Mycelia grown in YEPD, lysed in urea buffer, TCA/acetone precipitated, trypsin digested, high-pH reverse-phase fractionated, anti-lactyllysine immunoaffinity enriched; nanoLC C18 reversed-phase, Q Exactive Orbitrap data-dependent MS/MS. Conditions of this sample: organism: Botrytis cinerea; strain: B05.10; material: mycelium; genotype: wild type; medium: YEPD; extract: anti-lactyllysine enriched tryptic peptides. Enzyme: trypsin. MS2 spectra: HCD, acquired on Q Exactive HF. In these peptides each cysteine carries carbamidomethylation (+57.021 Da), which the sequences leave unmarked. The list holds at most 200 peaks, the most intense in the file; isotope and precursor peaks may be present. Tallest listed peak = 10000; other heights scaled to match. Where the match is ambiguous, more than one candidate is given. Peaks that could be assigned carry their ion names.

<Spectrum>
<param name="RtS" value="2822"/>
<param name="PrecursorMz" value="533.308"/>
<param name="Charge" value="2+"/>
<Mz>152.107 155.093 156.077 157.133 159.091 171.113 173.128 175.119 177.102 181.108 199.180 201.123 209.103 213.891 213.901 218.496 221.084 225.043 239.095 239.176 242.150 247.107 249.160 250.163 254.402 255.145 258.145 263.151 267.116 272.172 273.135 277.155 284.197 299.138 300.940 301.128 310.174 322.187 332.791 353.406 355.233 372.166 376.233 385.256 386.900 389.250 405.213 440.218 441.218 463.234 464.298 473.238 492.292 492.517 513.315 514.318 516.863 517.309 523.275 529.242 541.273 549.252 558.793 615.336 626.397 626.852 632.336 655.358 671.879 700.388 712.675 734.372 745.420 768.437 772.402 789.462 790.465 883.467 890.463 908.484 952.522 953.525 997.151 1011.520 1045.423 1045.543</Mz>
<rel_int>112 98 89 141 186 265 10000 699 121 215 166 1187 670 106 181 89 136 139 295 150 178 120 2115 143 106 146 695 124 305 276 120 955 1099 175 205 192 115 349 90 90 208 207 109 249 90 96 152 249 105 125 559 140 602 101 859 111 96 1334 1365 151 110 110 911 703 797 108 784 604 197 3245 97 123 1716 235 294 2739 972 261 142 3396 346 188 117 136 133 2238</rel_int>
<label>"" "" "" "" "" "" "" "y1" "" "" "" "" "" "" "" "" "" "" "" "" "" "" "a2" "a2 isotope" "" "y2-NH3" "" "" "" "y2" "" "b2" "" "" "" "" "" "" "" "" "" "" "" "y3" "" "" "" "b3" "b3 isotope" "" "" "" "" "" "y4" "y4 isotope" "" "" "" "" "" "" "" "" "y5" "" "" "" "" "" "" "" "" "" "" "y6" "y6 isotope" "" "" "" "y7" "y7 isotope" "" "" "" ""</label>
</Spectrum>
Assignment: LYYIQLPR
Est. probability: 0.99
Alternative assignments: none
Intensity explained: 22%; Cleavages seen: 7 of 7; Order taken from the database: none